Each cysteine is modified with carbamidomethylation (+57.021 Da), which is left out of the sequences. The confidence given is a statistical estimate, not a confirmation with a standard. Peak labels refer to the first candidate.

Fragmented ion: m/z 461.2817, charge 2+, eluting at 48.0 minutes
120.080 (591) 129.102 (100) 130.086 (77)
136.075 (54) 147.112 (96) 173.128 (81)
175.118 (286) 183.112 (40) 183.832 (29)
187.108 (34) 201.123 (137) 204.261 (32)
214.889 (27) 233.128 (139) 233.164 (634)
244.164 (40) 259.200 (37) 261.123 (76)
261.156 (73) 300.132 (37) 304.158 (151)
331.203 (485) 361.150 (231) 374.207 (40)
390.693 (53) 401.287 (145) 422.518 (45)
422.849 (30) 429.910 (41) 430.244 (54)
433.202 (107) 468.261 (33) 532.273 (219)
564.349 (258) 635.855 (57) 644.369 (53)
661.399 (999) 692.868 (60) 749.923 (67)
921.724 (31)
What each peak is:
ion	m/z
y1	175.118
y3	401.287
y4	564.349
y5	661.399
y5 2+	331.203
b2	261.156
y5-NH3	644.369
a2	233.164
int. PY-CO	233.128
int. PY	261.123
int. IPY	374.207
imm. F	120.080
imm. Y	136.075
Hits:
1. FIPYLIR (fairly high)
Modifications: none
Calculated mass: 920.5484 Da
Mass error: +0.5 ppm
Matched intensity: 66%
Bonds covered: 4 of 6
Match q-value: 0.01
Measured neutral mass: 920.549 Da
Order not fixed by the main ion series: F1-I2

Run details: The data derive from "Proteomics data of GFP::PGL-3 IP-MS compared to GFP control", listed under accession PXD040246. The sample material stems from Caenorhabditis elegans. Sample details: material: embryos; treatment: heat stress (26 °C); extract: GFP-Trap immunoprecipitation. The proteins underwent trypsin digestion. Instrument: Orbitrap Exploris 480; fragmentation: HCD.